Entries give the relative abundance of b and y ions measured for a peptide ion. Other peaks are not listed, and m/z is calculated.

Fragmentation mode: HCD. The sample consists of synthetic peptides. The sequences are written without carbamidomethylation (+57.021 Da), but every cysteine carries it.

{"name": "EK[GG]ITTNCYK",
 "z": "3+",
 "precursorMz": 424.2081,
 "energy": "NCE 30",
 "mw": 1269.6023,
 "peak_list": [[147.113,3101,"y1"],[310.176,3999,"y2"],[343.152,700,"y5^2"],[372.188,3899,"b2"],[393.676,200,"y6^2"],[401.209,700,"b6^2"],[470.207,6699,"y3"],[485.272,2400,"b3"],[584.250,10000,"y4"],[586.320,500,"b4"],[685.297,9302,"y5"],[786.345,5801,"y6"],[801.410,300,"b6"],[899.429,1000,"y7"]]}

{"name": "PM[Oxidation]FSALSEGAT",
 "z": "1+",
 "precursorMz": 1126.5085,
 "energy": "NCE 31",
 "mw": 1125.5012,
 "peak_list": [[245.095,10000,"b2"],[377.167,200,"y4"],[392.164,6001,"b3"],[464.199,400,"y5"],[479.196,4500,"b4"],[550.233,6499,"b5"],[577.283,400,"y6"],[648.320,200,"y7"],[663.317,3799,"b6"],[735.352,200,"y8"],[750.349,1000,"b7"],[879.392,900,"b8"],[882.420,200,"y9"],[936.413,700,"b9"],[1007.450,600,"b10"]]}

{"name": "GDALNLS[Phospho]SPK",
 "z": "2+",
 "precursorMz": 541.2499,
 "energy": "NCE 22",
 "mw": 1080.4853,
 "peak_list": [[147.113,400,"y1"],[173.056,1000,"b2"],[244.093,5601,"b3"],[244.166,1200,"y2"],[331.198,1300,"y3"],[357.177,2900,"b4"],[419.707,1400,"y7^2"],[455.226,3000,"y8^2"],[471.220,1000,"b5"],[498.196,3301,"y4"],[584.304,1000,"b6"],[611.280,1700,"y5"],[725.323,10000,"y6"],[838.407,3301,"y7"],[909.444,1100,"y8"]]}

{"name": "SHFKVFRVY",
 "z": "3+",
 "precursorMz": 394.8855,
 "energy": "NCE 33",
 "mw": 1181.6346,
 "peak_list": [[182.081,1100,"y1"],[225.098,7300,"b2"],[250.634,100,"b4^2"],[281.150,400,"y2"],[300.169,200,"b5^2"],[372.167,2900,"b3"],[406.245,400,"y6^2"],[437.251,1700,"y3"],[451.753,300,"b7^2"],[479.779,300,"y7^2"],[500.262,400,"b4"],[548.309,300,"y8^2"],[584.319,10000,"y4"],[683.388,4700,"y5"],[811.482,900,"y6"],[958.551,300,"y7"]]}

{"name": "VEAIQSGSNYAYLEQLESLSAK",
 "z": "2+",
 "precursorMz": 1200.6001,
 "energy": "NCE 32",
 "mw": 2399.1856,
 "peak_list": [[147.113,500,"y1"],[218.150,600,"y2"],[229.118,4900,"b2"],[300.155,10000,"b3"],[305.182,2300,"y3"],[413.239,1200,"b4"],[418.266,800,"y4"],[505.298,2500,"y5"],[541.298,400,"b5"],[628.330,300,"b6"],[634.341,1899,"y6"],[747.425,1801,"y7"],[875.483,1400,"y8"],[886.427,200,"b9"],[1004.526,2300,"y9"],[1049.490,400,"b10"],[1117.610,2300,"y10"],[1120.527,200,"b11"],[1280.673,2500,"y11"],[1283.590,100,"b12"],[1351.710,2100,"y12"],[1514.774,1000,"y13"],[1628.817,500,"y14"],[1715.849,400,"y15"],[1772.870,900,"y16"],[1859.902,1100,"y17"],[1987.961,400,"y18"]]}

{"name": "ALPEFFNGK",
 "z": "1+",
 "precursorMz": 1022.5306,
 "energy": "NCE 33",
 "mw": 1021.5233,
 "peak_list": [[147.113,300,"y1"],[185.128,200,"b2"],[204.134,1000,"y2"],[282.181,400,"b3"],[318.177,3601,"y3"],[411.224,600,"b4"],[465.246,4199,"y4"],[558.292,700,"b5"],[612.314,3701,"y5"],[705.361,700,"b6"],[741.357,500,"y6"],[819.404,200,"b7"],[838.409,10000,"y7"],[951.493,400,"y8"]]}

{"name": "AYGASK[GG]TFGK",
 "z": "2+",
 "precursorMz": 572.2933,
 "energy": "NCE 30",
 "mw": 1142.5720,
 "peak_list": [[147.113,400,"y1"],[204.134,1100,"y2"],[235.108,2500,"b2"],[292.129,2500,"b3"],[351.203,800,"y3"],[363.166,300,"b4"],[391.214,600,"y6^2"],[426.732,700,"y7^2"],[452.250,1300,"y4"],[455.243,1600,"y8^2"],[536.775,2500,"y9^2"],[692.336,100,"b6"],[694.388,900,"y5"],[781.420,3301,"y6"],[852.457,1600,"y7"],[909.479,10000,"y8"],[940.452,100,"b8"],[1072.542,200,"y9"]]}

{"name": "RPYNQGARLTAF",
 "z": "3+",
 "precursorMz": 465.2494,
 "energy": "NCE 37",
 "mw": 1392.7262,
 "peak_list": [[166.086,10000,"y1"],[237.123,1000,"y2"],[254.161,2900,"b2"],[266.137,300,"b4^2"],[330.167,200,"b5^2"],[358.677,300,"b6^2"],[417.224,2000,"b3"],[451.255,100,"y4"],[472.246,3401,"b8^2"],[528.789,700,"b9^2"],[531.267,2300,"b4"],[579.312,3799,"b10^2"],[607.356,500,"y5"],[614.831,900,"b11^2"],[659.326,400,"b5"],[678.393,1000,"y6"],[716.347,600,"b6"],[735.415,3101,"y7"],[787.385,900,"b7"],[863.473,200,"y8"],[1157.617,100,"b10"]]}